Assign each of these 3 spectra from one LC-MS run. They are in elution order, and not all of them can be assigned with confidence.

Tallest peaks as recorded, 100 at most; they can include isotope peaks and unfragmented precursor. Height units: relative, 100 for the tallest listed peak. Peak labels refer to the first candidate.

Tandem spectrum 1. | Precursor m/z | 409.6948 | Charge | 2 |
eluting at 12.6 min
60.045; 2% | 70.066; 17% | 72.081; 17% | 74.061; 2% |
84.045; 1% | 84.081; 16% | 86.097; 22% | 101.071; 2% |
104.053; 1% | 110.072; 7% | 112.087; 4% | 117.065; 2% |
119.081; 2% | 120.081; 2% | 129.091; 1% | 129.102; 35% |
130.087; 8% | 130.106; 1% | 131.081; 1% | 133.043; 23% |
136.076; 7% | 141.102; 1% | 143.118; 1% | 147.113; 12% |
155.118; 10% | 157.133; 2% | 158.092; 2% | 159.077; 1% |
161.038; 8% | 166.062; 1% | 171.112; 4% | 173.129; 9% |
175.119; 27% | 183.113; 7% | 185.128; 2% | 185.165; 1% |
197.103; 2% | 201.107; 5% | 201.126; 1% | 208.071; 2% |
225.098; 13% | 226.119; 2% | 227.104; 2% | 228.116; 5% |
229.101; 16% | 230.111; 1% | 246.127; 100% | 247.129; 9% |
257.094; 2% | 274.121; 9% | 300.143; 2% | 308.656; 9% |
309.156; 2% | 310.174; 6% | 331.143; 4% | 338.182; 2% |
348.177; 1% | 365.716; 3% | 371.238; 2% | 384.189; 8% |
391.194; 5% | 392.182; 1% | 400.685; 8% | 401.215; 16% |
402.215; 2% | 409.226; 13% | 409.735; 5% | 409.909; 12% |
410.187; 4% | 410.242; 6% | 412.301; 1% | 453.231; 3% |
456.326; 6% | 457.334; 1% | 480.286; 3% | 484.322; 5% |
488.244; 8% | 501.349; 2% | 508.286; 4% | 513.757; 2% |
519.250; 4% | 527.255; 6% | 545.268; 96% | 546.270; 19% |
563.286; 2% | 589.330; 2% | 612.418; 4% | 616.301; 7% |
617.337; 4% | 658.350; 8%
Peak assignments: nothing assigned
Top hit: none found

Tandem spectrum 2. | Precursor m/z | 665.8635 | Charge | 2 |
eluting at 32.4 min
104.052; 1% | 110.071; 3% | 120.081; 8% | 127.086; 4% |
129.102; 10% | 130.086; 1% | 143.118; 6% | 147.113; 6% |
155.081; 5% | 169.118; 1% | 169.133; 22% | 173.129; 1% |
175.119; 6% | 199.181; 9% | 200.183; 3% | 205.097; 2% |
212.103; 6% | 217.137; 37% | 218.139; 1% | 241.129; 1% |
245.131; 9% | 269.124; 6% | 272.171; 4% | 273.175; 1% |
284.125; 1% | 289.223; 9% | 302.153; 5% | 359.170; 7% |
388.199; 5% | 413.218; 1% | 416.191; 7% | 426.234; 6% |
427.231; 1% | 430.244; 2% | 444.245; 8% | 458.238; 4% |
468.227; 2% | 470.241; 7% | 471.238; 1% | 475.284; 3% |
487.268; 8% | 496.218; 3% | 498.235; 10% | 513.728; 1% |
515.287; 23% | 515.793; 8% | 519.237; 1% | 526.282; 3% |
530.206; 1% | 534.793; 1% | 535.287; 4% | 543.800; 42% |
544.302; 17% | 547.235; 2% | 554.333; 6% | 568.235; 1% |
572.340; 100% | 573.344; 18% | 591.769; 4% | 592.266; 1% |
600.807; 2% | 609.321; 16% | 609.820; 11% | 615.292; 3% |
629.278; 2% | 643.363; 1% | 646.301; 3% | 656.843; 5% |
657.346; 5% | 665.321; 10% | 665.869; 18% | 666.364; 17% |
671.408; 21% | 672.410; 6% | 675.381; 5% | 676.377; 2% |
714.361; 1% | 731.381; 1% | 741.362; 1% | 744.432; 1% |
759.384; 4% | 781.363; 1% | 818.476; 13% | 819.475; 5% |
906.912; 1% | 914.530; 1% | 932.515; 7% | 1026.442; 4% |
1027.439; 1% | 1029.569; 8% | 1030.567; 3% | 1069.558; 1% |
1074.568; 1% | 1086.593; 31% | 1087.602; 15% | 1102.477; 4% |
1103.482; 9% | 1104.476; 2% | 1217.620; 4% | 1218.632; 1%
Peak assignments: 147.113 [y1 +K] | 289.223 [y2 +K[Methyl]] | 475.284 [y4 +GE] | 572.340 [y5 +P] | 671.408 [y6 +V] | 818.476 [y7 +F] | 932.515 [y8 +N] | 1029.569 [y9 +P] | 515.287 [y9++] | 1086.593 [y10 +G] | 543.800 [y10++] | 609.321 [y11++ +M] | 245.131 [b2 +IM] | 302.153 [b3 +G] | 759.384 [b7] | 129.102 [y1-H2O] | 130.086 [y1-NH3] | 554.333 [y5-H2O] | 1069.558 [y10-NH3] | 534.793 [y10-H2O++] | 535.287 [y10-NH3++] | 600.807 [y11-NH3++] | 496.218 [b5-NH3] | 217.137 [a2] | 657.346 [parent-NH3++] | 127.086 [internal GP-CO] | 155.081 [internal GP] | 212.103 [internal PN] | 269.124 [internal GPN] | 284.125 [internal PGE] | 359.170 [internal PNF] | 416.191 [internal GPNF] | 426.234 [internal PGEK[Methyl]] | 458.238 [internal PNFV] | 104.052 [imm(M)] | 120.081 [imm(F)] | 218.139 [a2 13C] | 515.793 [y9++ 13C] | 544.302 [y10++ 13C] | 573.344 [y5 13C] | 609.820 [y11++ 13C] | 672.410 [y6 13C] | 819.475 [y7 13C] | 1030.567 [y9 13C] | 1087.602 [y10 13C]
Top hit: IMGPNFVPGEK[Methyl]K
Posterior probability: 0.85
Elemental formula: C61H99N15O16S
Order not shown by the fragments: G9-E10

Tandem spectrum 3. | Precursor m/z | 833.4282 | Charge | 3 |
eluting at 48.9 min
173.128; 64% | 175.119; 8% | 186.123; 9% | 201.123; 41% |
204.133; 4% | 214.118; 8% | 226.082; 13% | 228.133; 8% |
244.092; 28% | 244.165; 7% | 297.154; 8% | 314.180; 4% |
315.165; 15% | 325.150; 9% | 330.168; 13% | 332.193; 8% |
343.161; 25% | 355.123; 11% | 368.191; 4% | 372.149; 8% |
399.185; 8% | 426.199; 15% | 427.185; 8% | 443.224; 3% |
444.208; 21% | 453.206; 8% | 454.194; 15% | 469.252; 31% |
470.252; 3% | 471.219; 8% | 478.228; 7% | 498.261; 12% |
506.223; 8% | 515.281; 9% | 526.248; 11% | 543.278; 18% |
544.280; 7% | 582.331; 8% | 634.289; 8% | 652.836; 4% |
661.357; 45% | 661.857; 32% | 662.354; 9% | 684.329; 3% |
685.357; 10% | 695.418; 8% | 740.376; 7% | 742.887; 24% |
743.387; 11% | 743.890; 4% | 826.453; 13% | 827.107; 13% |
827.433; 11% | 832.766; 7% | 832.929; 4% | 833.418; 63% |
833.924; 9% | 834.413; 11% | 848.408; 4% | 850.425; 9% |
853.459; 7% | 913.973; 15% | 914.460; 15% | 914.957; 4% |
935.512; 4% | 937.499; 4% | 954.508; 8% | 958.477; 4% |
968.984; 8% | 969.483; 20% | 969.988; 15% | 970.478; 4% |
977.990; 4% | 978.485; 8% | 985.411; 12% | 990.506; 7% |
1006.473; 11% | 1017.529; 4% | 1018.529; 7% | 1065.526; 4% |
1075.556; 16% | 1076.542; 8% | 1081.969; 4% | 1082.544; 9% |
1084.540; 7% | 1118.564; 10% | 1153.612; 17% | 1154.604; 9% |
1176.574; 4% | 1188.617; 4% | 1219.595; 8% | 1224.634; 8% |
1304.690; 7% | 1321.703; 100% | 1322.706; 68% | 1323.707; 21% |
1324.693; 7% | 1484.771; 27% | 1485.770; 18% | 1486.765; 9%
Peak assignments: 204.133 [y2 +GK] | 332.193 [y3 +Q] | 469.252 [y4 +H] | 582.331 [y5 +I] | 695.418 [y6 +L] | 826.453 [y7 +M] | 954.508 [y8 +Q] | 1484.771 [y13] | 913.973 [y17++] | 978.485 [y18++ +Q[Deamidated]] | 228.133 [b2 +NI] | 444.208 [b4 +ES] | 543.278 [b5 +V] | 1176.574 [b22++] | 186.123 [y2-H2O] | 314.180 [y3-H2O] | 315.165 [y3-NH3] | 937.499 [y8-NH3] | 1304.690 [y12-NH3] | 969.483 [y18-H2O++] | 426.199 [b4-H2O] | 427.185 [b4-NH3] | 526.248 [b5-NH3] | 515.281 [a5] | 244.092 [internal GAD] | 343.161 [internal GADV] | 470.252 [y4 13C] | 544.280 [b5 13C] | 969.988 [y18-H2O++ 13C] | 1485.770 [y13 13C] | 1486.765 [y13 13C2]
Top hit: NIESVQ[Deamidated]GADVYPAAKQMLIHQGK
Posterior probability: 0.85
Elemental formula: C109H176N30O35S
Order not shown by the fragments: N1-I2, E3-S4, G7-V10, Y11-K15

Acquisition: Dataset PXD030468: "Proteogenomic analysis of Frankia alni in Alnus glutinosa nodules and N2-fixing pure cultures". Recorded for this sample: organism: Frankia alni; strain: ACN14a. The protein sample was treated with trypsin for digestion. Instrument used: Q Exactive HF.